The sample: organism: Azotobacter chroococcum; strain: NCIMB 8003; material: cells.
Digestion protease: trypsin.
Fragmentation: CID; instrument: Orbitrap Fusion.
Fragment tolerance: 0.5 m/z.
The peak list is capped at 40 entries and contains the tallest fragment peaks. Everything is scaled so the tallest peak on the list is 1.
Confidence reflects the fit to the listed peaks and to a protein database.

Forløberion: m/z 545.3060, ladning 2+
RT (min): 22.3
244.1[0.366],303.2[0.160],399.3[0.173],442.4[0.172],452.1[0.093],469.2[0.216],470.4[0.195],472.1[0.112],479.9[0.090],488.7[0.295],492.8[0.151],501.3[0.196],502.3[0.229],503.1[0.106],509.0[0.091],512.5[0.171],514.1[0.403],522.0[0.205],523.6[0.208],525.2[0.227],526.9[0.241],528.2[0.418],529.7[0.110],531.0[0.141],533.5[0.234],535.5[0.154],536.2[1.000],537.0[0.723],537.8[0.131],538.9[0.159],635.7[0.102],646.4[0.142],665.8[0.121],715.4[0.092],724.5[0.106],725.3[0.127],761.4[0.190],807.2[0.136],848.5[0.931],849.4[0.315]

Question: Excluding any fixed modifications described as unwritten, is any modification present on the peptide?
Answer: Negative.

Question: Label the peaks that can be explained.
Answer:
  303.2 y2
  533.5 y4
  646.4 y5
  761.4 y6
  848.5 y7
  536.2 precursor-H2O^2
  849.4 y7+i

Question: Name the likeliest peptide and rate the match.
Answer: IKSDLTEQR (confidence 99%)

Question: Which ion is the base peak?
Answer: m/z 536.2, ion precursor-H2O^2, the whole peptide after loss of water.